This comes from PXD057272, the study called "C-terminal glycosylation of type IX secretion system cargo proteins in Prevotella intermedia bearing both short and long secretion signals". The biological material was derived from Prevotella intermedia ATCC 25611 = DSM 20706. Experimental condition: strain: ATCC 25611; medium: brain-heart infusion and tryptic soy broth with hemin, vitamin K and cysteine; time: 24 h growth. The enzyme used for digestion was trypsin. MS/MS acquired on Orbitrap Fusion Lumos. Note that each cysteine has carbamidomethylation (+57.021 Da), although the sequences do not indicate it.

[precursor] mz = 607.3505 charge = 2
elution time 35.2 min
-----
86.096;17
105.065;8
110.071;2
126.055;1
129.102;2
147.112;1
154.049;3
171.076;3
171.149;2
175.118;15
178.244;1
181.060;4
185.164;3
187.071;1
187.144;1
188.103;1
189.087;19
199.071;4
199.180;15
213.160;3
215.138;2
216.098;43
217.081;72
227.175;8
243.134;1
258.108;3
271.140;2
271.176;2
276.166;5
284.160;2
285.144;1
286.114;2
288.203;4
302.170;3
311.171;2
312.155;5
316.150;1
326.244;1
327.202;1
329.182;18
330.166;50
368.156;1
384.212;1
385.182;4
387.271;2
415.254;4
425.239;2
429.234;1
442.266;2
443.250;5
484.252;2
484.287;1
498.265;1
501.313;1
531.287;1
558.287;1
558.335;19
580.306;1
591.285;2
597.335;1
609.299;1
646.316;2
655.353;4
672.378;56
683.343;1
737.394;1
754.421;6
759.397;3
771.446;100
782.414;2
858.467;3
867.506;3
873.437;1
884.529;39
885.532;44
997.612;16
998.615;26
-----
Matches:
1. SQ(deam)LIVNGNVIR | confident, 99%
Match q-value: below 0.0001; Neutral mass: 1212.686 Da; Order not shown by the fragments: S1-Q2
Fragment assignments: 86.096 = L/I immonium, 175.118 = y_1, 185.164 = internal IV-28, 189.087 = a_2, 199.071 = b_2-18, 199.180 = internal LI-28, 213.160 = internal IV, 215.138 = internal Q(deam)L-28, 217.081 = b_2, 227.175 = internal LI, 243.134 = internal Q(deam)L, 271.140 = internal VNG, 271.176 = y_2-17, 286.114 = internal NGN, 288.203 = y_2, 302.170 = a_3, 312.155 = b_3-18, 326.244 = internal LIV, 327.202 = internal IVN, 330.166 = b_3, 385.182 = internal VNGN, 387.271 = y_3, 415.254 = a_4, 425.239 = b_4-18, 443.250 = b_4, 484.287 = y_4-17, 501.313 = y_4, 558.335 = y_5, 655.353 = y_6-17, 672.378 = y_6, 754.421 = y_7-17, 771.446 = y_7, 867.506 = y_8-17, 884.529 = y_8, 885.532 = y_8 13C, 997.612 = y_9